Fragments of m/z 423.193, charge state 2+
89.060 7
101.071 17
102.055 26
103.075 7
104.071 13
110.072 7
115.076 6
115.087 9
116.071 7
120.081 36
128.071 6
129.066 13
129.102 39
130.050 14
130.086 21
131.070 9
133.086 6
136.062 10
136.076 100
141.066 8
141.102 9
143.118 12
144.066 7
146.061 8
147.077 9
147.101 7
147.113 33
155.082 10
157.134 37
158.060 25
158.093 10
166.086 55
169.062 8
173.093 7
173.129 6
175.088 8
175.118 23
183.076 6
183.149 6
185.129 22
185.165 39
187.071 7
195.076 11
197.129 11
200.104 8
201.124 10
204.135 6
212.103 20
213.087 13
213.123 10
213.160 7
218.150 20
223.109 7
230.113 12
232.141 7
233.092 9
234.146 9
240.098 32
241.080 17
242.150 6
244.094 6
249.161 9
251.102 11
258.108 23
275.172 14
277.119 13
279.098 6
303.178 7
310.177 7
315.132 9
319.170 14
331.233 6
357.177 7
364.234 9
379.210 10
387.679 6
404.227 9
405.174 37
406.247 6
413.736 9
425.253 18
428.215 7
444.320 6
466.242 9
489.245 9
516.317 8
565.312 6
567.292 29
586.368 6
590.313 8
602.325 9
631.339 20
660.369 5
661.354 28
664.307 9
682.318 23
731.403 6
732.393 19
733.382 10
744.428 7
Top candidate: YDTFSGR
Conf.: secure, 99%
Could also be: none found
Mods: none
Molecular formula: C37H52N10O13
Theoretical neutral mass: 844.3715 Da
Neutral mass: 844.371 Da
Order not fixed by the main ion series: none
Fragment annotation: immonium F = 120.081 | immonium Y = 136.076 | y1-NH3 = 158.093 | y1 = 175.118 | y2 = 232.141 | a2 = 251.102 | b2 = 279.098 | y3 = 319.170 | y4 = 466.242 | y5 = 567.292 | y6-H2O = 664.307 | y6 = 682.318
Probably mixed in: VLDAAVAGK (2+, m/z 422.25): y1 = 147.113 | y2 = 204.135 | b2 = 213.160 | y3 = 275.172 | y6 = 516.317 | y7 = 631.339 | y8 = 744.428

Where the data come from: The protease used was trypsin. Instrument used: Orbitrap Exploris 240. Fragmentation used: HCD.